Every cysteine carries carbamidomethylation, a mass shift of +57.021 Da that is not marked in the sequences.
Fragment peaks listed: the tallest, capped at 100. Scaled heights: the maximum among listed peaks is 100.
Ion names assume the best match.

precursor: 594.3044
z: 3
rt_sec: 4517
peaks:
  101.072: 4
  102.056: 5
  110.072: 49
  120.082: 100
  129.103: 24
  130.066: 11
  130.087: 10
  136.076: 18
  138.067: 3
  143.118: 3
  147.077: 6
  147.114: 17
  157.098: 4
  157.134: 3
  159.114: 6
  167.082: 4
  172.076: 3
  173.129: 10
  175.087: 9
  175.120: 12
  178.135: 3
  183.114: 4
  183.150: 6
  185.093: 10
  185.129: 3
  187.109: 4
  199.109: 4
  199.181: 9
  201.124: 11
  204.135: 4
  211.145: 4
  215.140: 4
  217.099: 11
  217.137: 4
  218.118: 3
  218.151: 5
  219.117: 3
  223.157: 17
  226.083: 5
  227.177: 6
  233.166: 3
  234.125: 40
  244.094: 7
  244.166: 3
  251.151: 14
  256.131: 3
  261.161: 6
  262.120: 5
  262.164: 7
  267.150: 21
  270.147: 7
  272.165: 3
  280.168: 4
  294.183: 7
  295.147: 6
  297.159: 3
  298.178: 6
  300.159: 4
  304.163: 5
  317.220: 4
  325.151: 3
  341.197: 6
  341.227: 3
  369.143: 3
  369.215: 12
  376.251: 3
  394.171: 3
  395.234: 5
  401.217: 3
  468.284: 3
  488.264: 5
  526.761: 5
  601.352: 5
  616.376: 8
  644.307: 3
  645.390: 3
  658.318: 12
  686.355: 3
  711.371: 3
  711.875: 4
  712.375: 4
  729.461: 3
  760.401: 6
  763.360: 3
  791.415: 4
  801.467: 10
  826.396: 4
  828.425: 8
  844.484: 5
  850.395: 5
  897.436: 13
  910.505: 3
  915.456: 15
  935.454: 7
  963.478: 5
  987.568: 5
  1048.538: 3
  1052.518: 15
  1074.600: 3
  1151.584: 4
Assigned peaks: 101.072 -> immonium Q, 102.056 -> immonium E, 110.072 -> immonium H, 120.082 -> immonium F, 175.120 -> y(1), 234.125 -> a(2), 262.120 -> b(2), 280.168 -> internal PSI-H2O, 298.178 -> internal PSI, 304.163 -> y(2), 369.215 -> internal PSIA, 468.284 -> internal PSIAV, 526.761 -> y(9)²⁺, 658.318 -> y(5), 711.875 -> y(13)²⁺, 712.375 -> b(7)-NH3, 760.401 -> y(14)²⁺, 828.425 -> y(7), 915.456 -> y(8), 1052.518 -> y(9), 1151.584 -> y(10)
Peptide call: NFPSIAVHSGLPQEER - 0.95
PTMs: none
From protein: ATP-dependent RNA helicase SUB2 (SUB2, A0A1D8PKZ3)
Residues: 317-332
Taxon: Candida albicans
Specificity: one end was not made by the enzyme

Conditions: The sample is from Candida albicans. Experimental condition: material: isolated mitochondria; extract: FASP trypsin digest. Protein digestion was performed with trypsin. For these measurements the instrument was LTQ Orbitrap Elite and fragmentation was done by HCD.